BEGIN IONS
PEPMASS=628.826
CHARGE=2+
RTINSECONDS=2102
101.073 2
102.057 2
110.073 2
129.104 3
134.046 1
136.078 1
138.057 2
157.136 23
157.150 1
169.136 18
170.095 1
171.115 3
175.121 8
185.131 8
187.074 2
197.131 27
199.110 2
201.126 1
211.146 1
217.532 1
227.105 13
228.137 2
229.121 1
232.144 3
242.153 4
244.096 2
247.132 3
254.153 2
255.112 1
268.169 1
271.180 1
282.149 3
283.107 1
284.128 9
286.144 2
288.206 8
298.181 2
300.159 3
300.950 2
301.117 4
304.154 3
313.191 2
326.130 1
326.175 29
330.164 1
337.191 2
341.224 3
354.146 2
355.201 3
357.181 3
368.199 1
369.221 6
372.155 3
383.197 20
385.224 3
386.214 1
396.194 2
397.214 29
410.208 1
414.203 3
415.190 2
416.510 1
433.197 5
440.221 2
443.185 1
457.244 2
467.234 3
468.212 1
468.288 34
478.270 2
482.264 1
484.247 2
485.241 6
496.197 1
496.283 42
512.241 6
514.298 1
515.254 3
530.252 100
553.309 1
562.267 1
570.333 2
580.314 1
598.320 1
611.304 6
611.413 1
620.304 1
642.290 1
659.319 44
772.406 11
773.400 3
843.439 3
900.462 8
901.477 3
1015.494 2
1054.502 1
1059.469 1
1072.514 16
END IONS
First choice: AIGDGALPSNEGR, 99%
Chemical formula: C51H85N17O20
Theoretical neutral mass: 1255.6157 Da
Bonds covered: 9 of 12
Observed mass: 1255.637 Da
Marked peaks: {"imm E": 102.057, "a2": 157.136, "y1": 175.121, "b2": 185.131, "y2": 232.144, "b3": 242.153, "DGA internal": 244.096, "NEG-H2O internal": 283.107, "IGD internal": 286.144, "LPS internal": 298.181, "NEG internal": 301.117, "y6++": 330.164, "b4": 357.181, "ALPS internal": 369.221, "b5-H2O": 396.194, "b5": 414.203, "a6": 457.244, "b6-H2O": 467.234, "b6": 485.241, "y5": 562.267, "b7-H2O": 580.314, "parent-NH3++": 620.304, "y6-NH3": 642.290, "y6": 659.319, "y7": 772.406, "y8": 843.439, "y9": 900.462, "y10": 1015.494, "y11-H2O": 1054.502, "y11": 1072.514}

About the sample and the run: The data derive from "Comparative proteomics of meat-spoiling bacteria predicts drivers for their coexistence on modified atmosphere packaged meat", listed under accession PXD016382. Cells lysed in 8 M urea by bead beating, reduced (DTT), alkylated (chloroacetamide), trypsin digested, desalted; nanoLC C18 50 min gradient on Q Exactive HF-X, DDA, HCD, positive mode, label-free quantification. Sample details: material: bacterial cells; medium: meat simulation medium; time: exponential growth phase. Digestion of the proteins employed trypsin. Instrument: Q Exactive HF-X; fragmentation: HCD.